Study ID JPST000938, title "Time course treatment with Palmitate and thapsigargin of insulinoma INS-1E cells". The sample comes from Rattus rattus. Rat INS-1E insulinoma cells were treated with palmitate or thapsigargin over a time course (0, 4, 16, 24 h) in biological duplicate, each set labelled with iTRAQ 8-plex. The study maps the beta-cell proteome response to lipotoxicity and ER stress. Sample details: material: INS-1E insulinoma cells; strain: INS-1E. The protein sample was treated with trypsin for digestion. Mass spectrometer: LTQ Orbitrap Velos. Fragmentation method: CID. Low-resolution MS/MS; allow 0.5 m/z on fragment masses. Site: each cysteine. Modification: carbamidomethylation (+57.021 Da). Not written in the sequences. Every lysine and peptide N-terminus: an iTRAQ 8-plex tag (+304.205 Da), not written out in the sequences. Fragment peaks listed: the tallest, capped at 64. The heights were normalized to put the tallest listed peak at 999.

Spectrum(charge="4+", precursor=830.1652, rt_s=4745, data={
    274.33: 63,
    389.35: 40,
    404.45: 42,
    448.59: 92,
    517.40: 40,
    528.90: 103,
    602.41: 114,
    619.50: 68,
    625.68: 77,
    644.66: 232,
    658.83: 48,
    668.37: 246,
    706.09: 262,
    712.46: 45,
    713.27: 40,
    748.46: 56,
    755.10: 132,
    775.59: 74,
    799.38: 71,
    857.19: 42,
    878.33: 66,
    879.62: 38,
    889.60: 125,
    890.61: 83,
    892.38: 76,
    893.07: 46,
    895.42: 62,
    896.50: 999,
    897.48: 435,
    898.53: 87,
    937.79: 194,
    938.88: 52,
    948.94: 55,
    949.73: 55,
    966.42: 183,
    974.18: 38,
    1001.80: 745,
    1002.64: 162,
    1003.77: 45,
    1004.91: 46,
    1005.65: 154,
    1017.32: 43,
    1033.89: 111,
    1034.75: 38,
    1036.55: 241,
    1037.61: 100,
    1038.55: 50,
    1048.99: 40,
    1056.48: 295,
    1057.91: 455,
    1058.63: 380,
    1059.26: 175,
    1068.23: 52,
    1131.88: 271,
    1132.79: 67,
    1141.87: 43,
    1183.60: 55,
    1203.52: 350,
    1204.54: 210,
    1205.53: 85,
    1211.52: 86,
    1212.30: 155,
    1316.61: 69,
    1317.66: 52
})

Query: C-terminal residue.
Arginine (R)

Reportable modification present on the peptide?
No, none to report.

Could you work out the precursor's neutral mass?
3316.632 Da, the result of (m/z minus 1.00728) times 4.

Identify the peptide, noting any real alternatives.
VLEEGGFFEEKGAIFCPSCYDVR
ID confidence: 0.99

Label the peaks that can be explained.
274.33 → y2
389.35 → y3
799.38 → y6
896.50 → y7
1056.48 → y8
528.90 → y8(2+)
1203.52 → y9
602.41 → y9(2+)
1316.61 → y10
658.83 → y10(2+)
1068.23 → y15(2+)
1141.87 → y16(2+)
404.45 → b1
517.40 → b2
775.59 → b4
889.60 → b6
1036.55 → b7
1183.60 → b8
937.79 → b11(2+)
1001.80 → b13(2+)
1057.91 → b14(2+)
1131.88 → b15(2+)
1211.52 → b16(2+)
878.33 → y7-H2O
1059.26 → y15-H2O(2+)
966.42 → b12(2+) or y22-H2O(3+)
890.61 → b6 M+1
897.48 → y7 M+1
1037.61 → b7 M+1
1204.54 → y9 M+1
1317.66 → y10 M+1

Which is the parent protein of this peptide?
PDZ and LIM domain protein 7 (Pdlim7, Q9Z1Z9, Rattus norvegicus), residues 314 to 336.